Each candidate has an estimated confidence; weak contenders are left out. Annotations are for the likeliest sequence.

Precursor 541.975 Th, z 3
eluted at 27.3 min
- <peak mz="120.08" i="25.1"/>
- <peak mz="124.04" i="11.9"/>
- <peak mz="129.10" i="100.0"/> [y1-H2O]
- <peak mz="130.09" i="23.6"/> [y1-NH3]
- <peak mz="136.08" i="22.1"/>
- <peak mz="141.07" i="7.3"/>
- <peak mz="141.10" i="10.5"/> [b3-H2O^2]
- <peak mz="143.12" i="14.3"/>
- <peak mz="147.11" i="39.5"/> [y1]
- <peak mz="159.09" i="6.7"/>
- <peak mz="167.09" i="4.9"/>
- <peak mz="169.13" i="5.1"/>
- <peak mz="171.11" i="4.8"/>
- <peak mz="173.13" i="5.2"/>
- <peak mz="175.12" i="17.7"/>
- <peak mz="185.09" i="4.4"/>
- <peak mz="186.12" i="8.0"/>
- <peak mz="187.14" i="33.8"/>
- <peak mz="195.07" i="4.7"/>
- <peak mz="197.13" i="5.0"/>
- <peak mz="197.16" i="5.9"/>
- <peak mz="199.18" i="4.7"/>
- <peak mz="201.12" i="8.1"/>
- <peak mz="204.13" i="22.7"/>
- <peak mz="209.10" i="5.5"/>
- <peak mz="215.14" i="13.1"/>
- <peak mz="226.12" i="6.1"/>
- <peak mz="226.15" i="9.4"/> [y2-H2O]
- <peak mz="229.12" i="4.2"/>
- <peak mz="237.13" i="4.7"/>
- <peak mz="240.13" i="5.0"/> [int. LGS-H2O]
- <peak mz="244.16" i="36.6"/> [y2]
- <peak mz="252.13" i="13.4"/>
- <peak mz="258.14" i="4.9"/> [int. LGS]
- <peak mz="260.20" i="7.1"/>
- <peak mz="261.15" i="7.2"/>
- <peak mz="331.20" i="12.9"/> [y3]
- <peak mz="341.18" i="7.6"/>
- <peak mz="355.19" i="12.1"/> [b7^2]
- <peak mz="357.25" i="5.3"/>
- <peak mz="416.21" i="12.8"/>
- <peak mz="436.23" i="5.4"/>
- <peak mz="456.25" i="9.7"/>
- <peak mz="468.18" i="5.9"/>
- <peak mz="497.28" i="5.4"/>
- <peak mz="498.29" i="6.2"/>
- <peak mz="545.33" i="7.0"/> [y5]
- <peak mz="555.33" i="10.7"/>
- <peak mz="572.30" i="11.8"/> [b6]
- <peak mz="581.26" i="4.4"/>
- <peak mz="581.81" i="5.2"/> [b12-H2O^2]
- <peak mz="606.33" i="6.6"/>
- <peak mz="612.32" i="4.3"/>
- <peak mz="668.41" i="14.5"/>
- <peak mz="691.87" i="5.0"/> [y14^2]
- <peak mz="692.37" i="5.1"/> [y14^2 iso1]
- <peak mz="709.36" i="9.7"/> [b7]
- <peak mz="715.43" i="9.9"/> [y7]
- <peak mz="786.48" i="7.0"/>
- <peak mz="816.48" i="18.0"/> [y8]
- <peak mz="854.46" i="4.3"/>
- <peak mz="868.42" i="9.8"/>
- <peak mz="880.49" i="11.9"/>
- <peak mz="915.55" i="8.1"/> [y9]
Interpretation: KLGSDAHVTGITLSPK
Confidence: very high
Molecular formula: C71H122N20O23; Calculated mass: 1622.8992 Da; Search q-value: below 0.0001; From protein: Methyltransferase type 11 domain-containing protein (PTTT1_LOCUS43532, A0A8J9TKD3); Protein positions: 187-202; Protein's organism: Phaeodactylum tricornutum; Observed mass: 1622.903 Da; Residues whose order the peaks leave open: K1-L2, G3-A6, G10-I11, T12-L13

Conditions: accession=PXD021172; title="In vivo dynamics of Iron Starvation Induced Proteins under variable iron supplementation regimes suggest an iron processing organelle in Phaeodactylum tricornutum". Sample: Phaeodactylum tricornutum. Recorded for this sample: material: cells. Enzyme: trypsin. Which instrument? Q Exactive Plus.